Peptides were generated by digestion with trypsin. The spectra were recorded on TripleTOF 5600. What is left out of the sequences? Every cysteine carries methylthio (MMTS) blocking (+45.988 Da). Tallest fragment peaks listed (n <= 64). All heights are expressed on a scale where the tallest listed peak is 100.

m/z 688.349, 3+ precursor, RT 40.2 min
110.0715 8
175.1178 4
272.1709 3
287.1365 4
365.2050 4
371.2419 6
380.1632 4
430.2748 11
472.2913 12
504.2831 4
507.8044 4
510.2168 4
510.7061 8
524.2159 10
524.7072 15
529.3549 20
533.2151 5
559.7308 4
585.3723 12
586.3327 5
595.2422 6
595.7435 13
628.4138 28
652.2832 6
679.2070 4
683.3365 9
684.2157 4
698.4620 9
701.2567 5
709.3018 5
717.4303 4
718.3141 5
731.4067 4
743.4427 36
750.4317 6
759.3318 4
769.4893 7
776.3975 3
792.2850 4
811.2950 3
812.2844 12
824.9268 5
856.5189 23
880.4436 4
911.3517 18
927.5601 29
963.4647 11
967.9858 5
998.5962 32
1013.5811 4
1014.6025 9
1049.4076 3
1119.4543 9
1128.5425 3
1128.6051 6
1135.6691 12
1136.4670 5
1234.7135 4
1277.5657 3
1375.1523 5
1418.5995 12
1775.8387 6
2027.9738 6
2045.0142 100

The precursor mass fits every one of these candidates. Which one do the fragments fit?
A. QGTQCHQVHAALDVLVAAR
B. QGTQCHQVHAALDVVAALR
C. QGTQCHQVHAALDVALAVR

B

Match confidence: 99%
Explained peaks:
mz,ion
175.1178,y1
430.2748,y4
529.3549,y5
628.4138,y6
743.4427,y7
856.5189,y8
927.5601,y9
998.5962,y10
1135.6691,y11
1234.7135,y12
750.4317,y14++
824.9268,y15++
967.9858,y18++
287.1365,b3
701.2567,b6
533.2151,b9++
1136.4670,b10
718.3141,b13++
1775.8387,b17
880.4436,y16-NH3++
684.2157,b6-NH3
811.2950,b7-H2O
812.2844,b7-NH3
911.3517,b8-NH3
524.2159,b9-H2O++
524.7072,b9-NH3++
1119.4543,b10-NH3
559.7308,b10-H2O++
595.2422,b11-H2O++
595.7435,b11-NH3++
652.2832,b12-NH3++
1418.5995,b13-NH3
709.3018,b13-H2O++
759.3318,b14-NH3++
110.0715,imm. H